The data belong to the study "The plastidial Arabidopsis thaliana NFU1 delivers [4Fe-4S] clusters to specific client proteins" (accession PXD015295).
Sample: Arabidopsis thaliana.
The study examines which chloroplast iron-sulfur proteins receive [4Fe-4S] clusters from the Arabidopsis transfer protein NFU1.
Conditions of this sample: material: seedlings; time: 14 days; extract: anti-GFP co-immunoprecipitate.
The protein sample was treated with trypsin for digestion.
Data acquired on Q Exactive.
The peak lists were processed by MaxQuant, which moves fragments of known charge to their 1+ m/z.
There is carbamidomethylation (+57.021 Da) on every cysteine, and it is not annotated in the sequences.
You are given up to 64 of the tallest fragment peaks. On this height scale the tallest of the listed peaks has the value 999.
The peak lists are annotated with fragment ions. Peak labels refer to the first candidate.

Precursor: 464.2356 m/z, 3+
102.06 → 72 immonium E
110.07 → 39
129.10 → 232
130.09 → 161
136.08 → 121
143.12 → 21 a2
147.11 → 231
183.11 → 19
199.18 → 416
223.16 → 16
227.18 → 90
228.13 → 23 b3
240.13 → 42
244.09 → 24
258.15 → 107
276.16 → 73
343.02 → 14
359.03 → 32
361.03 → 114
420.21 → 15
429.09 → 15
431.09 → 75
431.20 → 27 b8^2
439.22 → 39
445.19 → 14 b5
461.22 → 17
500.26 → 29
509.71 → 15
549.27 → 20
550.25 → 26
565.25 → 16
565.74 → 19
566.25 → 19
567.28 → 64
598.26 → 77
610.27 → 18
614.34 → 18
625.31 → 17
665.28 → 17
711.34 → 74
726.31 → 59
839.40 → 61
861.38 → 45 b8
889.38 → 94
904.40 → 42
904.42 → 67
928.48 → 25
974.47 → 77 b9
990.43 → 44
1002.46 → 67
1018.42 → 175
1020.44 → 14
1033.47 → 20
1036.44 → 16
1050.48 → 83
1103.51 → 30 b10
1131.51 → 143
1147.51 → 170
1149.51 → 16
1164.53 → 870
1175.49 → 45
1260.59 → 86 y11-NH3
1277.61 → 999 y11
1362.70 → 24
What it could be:
1. LGGCGERMLELR (0.50)
2. TRESLSQQGQEK (0.15)
Neutral mass: 1389.685 Da